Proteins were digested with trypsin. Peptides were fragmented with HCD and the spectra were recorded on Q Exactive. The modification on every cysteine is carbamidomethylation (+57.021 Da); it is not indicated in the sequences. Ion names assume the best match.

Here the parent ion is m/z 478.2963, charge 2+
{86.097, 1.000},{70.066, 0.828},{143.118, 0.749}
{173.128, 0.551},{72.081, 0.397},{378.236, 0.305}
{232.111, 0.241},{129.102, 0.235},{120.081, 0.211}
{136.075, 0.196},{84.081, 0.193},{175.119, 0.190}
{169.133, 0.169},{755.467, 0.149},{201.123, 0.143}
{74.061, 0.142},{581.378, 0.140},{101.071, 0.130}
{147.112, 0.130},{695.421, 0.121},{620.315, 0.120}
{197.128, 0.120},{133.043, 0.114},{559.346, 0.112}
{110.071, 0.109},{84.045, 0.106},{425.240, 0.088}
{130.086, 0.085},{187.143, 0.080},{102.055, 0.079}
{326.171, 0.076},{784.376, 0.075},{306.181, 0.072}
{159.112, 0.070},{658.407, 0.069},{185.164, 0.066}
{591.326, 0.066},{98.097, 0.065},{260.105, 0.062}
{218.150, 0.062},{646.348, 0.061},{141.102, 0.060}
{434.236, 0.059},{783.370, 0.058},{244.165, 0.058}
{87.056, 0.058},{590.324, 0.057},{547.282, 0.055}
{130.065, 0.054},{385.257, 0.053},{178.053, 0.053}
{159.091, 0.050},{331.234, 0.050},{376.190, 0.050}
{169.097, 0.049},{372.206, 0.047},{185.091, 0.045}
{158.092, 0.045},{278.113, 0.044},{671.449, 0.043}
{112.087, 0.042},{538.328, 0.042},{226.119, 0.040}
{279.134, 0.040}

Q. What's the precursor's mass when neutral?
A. 954.578 Da, found by subtracting 1.00728 from the m/z and multiplying the difference by 2.

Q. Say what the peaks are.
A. {"86.097": "immonium L/I", "70.066": "immonium P", "173.128": "a_2", "72.081": "immonium V", "378.236": "y_7(2+)", "129.102": "y_1-H2O", "84.081": "immonium K-NH3", "169.133": "internal VP-CO", "755.467": "y_7", "201.123": "b_2", "74.061": "a_1", "147.112": "y_1", "197.128": "internal VP", "559.346": "y_5", "84.045": "immonium E-H2O", "425.240": "internal VPVE", "130.086": "y_1-NH3", "102.055": "immonium E", "326.171": "internal PVE", "658.407": "y_6", "218.150": "y_2", "331.234": "y_3"}

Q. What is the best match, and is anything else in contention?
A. TVPVEVLAK
P(correct): 99%

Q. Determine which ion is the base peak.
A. Peak at m/z 86.097, assigned immonium L/I: the immonium ion of leucine or isoleucine.

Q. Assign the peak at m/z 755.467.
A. The signal at m/z 755.467 corresponds to y_7, namely the last 7 residues (PVEVLAK), charge 1+.

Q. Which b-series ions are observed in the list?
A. b2.

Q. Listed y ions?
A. y1, y2, y3, y5, y6 and y7.